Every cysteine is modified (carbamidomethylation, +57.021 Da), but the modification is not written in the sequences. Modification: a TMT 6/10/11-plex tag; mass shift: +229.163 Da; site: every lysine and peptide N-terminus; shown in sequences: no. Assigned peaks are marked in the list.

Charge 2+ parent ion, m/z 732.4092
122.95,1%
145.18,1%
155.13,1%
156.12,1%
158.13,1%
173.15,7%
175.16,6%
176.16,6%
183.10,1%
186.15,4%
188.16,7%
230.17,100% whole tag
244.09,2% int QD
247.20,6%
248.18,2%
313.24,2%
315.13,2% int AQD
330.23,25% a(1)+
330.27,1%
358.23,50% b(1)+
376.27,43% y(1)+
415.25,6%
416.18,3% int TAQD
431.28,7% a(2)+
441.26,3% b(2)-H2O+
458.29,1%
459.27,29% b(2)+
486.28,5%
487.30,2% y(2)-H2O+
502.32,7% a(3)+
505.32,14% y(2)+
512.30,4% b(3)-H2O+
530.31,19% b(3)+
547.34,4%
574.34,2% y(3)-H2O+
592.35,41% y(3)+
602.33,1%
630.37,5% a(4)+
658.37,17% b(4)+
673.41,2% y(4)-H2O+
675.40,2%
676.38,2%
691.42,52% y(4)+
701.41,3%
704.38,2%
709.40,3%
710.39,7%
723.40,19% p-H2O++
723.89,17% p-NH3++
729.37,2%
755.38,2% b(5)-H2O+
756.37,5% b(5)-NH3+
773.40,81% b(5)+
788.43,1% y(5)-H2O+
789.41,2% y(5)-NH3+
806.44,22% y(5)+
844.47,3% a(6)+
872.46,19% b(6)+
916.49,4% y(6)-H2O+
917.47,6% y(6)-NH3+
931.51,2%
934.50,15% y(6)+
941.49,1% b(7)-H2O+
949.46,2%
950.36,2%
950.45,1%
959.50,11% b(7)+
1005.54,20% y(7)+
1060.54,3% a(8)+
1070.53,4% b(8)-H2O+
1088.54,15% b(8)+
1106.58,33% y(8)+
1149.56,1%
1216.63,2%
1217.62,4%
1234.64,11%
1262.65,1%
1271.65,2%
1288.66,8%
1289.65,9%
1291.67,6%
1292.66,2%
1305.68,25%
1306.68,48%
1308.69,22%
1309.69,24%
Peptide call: QTAQDVSEK (prob. 0.99)
PTMs: only the fixed ones; Elemental formula: C56[13C]8H108N14[15N]2O22; Explained intensity: 73%; Cleavages seen: 8 of 8

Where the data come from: The sample analysed here came from Chlamydomonas reinhardtii. Recorded for this sample: method: TMT 6-plex, Q Exactive Plus. The protease here was trypsin. The technique used to fragment the peptides was HCD.